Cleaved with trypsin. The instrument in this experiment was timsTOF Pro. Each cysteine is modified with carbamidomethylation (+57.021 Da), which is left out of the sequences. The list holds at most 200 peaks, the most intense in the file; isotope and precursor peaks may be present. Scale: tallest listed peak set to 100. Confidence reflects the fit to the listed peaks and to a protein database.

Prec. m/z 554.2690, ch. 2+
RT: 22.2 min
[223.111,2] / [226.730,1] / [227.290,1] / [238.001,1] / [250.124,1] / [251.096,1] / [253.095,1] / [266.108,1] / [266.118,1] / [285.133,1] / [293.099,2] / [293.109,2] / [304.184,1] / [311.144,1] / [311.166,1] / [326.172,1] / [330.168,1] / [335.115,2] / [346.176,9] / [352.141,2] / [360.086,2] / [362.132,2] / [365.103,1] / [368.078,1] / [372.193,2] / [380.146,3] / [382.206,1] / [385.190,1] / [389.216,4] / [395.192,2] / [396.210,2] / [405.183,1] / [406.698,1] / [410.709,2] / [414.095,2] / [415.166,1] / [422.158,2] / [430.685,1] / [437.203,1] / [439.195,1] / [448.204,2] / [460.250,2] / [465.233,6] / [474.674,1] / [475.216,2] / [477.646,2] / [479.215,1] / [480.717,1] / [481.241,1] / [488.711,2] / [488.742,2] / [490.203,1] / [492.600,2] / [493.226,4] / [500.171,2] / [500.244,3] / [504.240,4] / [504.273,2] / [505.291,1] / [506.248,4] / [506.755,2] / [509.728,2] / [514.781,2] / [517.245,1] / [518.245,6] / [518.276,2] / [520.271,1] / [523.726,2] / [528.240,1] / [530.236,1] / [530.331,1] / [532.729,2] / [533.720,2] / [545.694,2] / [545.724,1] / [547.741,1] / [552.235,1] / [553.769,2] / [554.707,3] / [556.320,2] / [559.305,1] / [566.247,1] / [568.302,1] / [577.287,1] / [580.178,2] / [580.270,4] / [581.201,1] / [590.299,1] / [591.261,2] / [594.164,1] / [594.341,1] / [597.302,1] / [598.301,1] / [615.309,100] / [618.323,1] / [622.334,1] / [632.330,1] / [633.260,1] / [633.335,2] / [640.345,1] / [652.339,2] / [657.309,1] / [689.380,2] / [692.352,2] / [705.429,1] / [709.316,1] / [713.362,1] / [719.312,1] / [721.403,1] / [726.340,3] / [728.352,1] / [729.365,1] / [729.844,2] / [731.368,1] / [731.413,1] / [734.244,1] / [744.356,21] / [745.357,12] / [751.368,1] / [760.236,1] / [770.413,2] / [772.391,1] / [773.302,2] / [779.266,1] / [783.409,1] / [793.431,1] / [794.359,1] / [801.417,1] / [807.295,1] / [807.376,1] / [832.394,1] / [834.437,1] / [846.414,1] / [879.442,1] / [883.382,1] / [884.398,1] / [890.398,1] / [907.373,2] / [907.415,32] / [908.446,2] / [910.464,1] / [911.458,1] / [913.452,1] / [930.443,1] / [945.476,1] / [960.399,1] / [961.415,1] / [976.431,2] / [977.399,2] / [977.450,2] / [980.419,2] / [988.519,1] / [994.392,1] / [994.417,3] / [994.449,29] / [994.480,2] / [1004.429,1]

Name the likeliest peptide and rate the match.
ISYEPEVDR - 0.99

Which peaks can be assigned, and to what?
326.172  int(PEV)
346.176  b3-18
362.132  int(SYE-18)
372.193  y3-17
380.146  int(SYE)
389.216  y3
465.233  a4
475.216  b4-18
493.226  b4
500.244  y4-18
597.302  y5-18
615.309  y5
719.312  b6
726.340  y6-18
744.356  y6
745.357  y6+i
890.398  y7-17
907.415  y7
976.431  y8-18
994.449  y8

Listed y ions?
y3, y5, y6, y7 and y8.

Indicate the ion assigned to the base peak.
m/z 615.309 is y5: the last 5 residues (PEVDR), charge 1+.

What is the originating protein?
Cold shock protein CspA (cspA, A0A0H3CB60), residues 48 to 56.